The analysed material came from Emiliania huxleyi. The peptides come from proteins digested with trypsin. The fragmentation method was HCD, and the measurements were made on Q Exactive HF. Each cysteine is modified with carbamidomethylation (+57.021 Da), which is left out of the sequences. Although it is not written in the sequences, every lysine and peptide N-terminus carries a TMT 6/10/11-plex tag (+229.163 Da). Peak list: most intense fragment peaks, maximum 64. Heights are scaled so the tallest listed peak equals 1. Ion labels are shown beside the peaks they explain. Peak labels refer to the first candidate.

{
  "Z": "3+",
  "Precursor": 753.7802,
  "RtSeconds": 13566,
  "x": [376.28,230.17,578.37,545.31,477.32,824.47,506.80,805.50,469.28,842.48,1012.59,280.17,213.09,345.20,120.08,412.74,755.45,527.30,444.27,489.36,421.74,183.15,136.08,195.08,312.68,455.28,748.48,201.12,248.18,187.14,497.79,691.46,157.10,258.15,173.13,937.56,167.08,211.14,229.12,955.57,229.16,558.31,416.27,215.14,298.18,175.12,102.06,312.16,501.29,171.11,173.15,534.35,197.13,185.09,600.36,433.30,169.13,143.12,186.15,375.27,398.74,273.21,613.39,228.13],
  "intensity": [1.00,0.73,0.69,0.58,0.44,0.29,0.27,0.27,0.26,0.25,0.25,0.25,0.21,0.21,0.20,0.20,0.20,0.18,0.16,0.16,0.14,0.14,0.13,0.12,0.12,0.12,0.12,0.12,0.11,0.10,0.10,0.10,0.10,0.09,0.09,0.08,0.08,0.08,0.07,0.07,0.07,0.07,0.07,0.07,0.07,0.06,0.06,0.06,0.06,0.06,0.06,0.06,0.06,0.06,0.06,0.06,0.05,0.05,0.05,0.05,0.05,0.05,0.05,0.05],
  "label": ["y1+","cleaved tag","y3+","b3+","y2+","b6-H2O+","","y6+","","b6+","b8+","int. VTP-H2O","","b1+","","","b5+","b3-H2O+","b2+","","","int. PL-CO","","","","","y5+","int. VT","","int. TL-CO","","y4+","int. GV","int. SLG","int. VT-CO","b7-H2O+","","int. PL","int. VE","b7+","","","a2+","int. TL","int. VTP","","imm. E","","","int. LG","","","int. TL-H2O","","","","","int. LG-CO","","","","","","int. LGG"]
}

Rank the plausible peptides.
DVTPLSLGVETLGGITTK (confident)